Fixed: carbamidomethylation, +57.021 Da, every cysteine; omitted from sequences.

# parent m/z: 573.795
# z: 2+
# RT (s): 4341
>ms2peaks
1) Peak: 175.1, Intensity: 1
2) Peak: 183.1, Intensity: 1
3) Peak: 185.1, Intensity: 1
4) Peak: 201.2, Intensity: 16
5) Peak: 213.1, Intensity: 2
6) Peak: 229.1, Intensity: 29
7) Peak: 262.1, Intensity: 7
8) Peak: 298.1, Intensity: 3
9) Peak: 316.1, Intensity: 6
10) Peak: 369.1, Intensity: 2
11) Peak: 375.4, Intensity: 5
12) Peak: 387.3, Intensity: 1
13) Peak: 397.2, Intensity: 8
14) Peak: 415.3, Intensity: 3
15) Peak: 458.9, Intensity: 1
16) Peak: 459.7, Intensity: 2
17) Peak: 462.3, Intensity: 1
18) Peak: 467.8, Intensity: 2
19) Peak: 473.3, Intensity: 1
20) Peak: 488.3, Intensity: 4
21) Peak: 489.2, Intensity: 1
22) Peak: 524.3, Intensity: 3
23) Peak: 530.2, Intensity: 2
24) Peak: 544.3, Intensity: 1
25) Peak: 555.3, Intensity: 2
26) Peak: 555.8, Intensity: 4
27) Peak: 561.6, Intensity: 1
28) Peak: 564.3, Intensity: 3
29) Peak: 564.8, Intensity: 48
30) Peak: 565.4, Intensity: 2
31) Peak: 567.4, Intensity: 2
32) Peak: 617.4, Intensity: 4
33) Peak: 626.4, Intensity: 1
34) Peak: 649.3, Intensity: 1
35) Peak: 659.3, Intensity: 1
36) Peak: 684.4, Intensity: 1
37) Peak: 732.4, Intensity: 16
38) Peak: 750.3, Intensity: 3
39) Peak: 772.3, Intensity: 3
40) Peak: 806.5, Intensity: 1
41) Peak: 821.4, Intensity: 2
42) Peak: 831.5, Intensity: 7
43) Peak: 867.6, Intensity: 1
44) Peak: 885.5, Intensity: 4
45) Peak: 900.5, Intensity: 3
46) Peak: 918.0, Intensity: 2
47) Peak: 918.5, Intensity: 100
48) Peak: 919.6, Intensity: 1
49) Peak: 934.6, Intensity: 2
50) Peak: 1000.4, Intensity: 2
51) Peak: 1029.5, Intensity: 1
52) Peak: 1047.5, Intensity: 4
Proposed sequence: VESVDELIDK
How sure: almost certain
Elemental formula: C49H83N11O20
Monoisotopic mass: 1145.5816 Da
Explained intensity: 85%
Bonds covered: 8 of 9
Protein match: Electron transfer flavoprotein subunit beta (AB1Y20_001528, A0AB34K805)
Position in protein: 250-259
Marked peaks: 201.2 (a2) | 229.1 (b2) | 262.1 (y2) | 298.1 (b3-H2O) | 316.1 (b3) | 375.4 (y3) | 397.2 (b4-H2O) | 415.3 (b4) | 488.3 (y4) | 489.2 (y4 isotope) | 524.3 (y9++) | 530.2 (b5) | 564.8 (parent-H2O++) | 617.4 (y5) | 732.4 (y6) | 772.3 (b7) | 831.5 (y7) | 885.5 (b8) | 900.5 (y8-H2O) | 918.5 (y8) | 919.6 (y8 isotope) | 1047.5 (y9)

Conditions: The specimen is from Prymnesium parvum. Bottom-up label-free proteomics of the haptophyte alga Prymnesium parvum strain 12B1, aimed at finding tryptic peptides that confirm expression of the putative giant PKZILLA polyketide synthase proteins. One cell pellet was digested and injected three times as technical replicates. Conditions of this sample: strain: 12B1; material: lyophilized cell pellet; extract: tryptic peptides (urea/SDS lysate). Proteolysis was carried out with trypsin. Run on Orbitrap Fusion, fragmented with CID. Fragment m/z values are accurate only to about 0.5.